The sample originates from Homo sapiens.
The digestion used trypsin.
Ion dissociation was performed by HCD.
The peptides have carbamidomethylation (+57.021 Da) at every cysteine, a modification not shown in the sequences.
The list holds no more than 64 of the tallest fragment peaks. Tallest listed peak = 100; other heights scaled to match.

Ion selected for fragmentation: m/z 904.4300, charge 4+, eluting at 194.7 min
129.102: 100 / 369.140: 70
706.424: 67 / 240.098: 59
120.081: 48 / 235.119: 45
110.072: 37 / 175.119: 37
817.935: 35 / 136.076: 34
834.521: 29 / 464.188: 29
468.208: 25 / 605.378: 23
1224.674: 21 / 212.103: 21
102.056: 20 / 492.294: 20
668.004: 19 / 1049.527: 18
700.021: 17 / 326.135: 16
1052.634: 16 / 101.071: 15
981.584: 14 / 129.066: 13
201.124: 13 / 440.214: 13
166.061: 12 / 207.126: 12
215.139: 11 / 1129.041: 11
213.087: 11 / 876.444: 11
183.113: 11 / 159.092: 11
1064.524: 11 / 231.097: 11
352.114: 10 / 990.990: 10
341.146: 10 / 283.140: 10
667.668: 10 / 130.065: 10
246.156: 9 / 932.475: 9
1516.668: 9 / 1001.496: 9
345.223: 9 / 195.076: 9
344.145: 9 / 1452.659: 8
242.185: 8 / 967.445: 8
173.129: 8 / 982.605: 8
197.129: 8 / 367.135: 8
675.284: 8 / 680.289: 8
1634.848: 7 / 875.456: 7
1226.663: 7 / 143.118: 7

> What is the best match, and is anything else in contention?
QQEVETELKMWDPHNDPNAQGDAFKTLFVAR [fairly high, 90%]

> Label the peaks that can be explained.
y1 175.12; y2 246.16; y3 345.22; y4 492.29; y5 605.38; y6 706.42; y7 834.52; y8 981.58; y9 1052.63; y11 1224.67; y15++ 817.94; y16++ 875.46; y17++ 932.48; y18+++ 667.67; y19++ 1049.53; y19+++ 700.02; b2-NH3 240.10; b3-NH3 369.14; b4-NH3 468.21; a1 101.07; int(TL-H2O) 197.13; int(PH-CO) 207.13; int(PN) 212.10; int(DP) 213.09; int(TL) 215.14; int(ET) 231.10; int(PH) 235.12; int(LK) 242.19; int(PNA) 283.14; int(HND) 367.14; int(DPHN) 464.19; int(PHNDPN) 675.28; imm. E 102.06; imm. H 110.07; imm. F 120.08; imm. W 159.09; y18+++ isotope 668.00

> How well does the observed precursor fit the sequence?
A theoretical m/z of 904.4388 puts the error at -9.7 ppm.

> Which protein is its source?
U1 small nuclear ribonucleoprotein 70 kDa (SNRNP70, P08621), residues 79 to 109.

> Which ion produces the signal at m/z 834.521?
What appears at m/z 834.521 is y7, namely the last 7 residues (KTLFVAR), charge 1+.

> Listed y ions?
y1, y2, y3, y4, y5, y6, y7, y8, y9, y11, y15, y16, y17, y18 and y19.